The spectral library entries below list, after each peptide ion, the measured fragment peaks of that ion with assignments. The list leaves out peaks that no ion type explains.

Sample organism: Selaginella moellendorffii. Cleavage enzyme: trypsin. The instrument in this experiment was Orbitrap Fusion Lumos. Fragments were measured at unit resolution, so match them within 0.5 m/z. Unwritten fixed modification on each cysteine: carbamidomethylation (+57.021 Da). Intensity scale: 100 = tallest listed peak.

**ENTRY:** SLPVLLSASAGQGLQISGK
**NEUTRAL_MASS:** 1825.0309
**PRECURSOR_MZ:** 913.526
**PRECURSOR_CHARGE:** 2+
       mz   rel_int Annotation
   702.55        52        y7
   763.76        46    b8-H2O
   813.77       100     y17++
   830.68        58        y8
   870.24        37     y18++
   887.80        98        y9
   888.99        41 y9 isotope
   958.76        45       y10
  1045.90        89       y11
  1116.96        47       y12
  1124.80        39       b12
  1203.95        61       y13
  1204.80        30 y13 isotope
//
Match confidence: 99%

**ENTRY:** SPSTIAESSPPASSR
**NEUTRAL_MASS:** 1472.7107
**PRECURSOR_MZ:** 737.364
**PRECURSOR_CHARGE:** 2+
       mz   rel_int Annotation
   539.37        32    b6-H2O
   614.56       100        y6
   668.50        63    b7-H2O
   686.43        61        b7
   701.76        74        y7
   788.57        56        y8
   917.60        40        y9
   988.60        63       y10
   989.62        42 y10 isotope
//
Match confidence: 99%

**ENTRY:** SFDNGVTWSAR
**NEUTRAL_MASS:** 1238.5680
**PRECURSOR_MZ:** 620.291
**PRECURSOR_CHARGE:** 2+
       mz   rel_int Annotation
   333.37        99        y3
   776.53        75        y7
  1005.64       100        y9
//
Match confidence: 95%

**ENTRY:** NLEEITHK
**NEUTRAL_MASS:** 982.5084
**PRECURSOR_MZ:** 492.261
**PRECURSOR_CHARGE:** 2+
       mz   rel_int Annotation
   200.13        18        a2
   228.24        11        b2
   357.43         5        b3
   385.38        13        y3
   435.57        13      y7++
   483.15        27 parent-H2O++
   486.36         4        b4
   609.55         5    y5-H2O
   627.47        19        y5
   628.39         6 y5 isotope
   700.50         2        b6
   738.57         7    y6-H2O
   756.52       100        y6
   757.49        37 y6 isotope
//
Match confidence: 98%

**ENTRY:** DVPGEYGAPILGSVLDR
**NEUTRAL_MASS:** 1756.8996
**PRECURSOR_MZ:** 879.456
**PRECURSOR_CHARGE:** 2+
       mz   rel_int Annotation
   646.57         2        y6
   771.48         3    b8-H2O
   772.65       100     y15++
   789.51         9        b8
   870.35        11 parent-H2O++
   969.81        20        y9
   970.81         5 y9 isotope
   999.65         2       b10
  1097.74         9       y11
  1169.58         7       b12
  1261.00        10       y12
  1261.93         4 y12 isotope
//
Match confidence: 95%

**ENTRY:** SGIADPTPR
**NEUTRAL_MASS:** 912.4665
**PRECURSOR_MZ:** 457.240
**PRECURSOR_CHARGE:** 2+
       mz   rel_int Annotation
   258.19        24        b3
   272.29         6        y2
   329.24        18        b4
   385.27        20      y7++
   426.20         6    b5-H2O
   444.39        60        b5
   445.30        16 b5 isotope
   448.07        31 parent-H2O++
   470.40        84        y4
   471.38        20 y4 isotope
   585.37        64        y5
   586.38        17 y5 isotope
   642.49        10        b7
   656.47       100        y6
   657.47        37 y6 isotope
//
Match confidence: 99%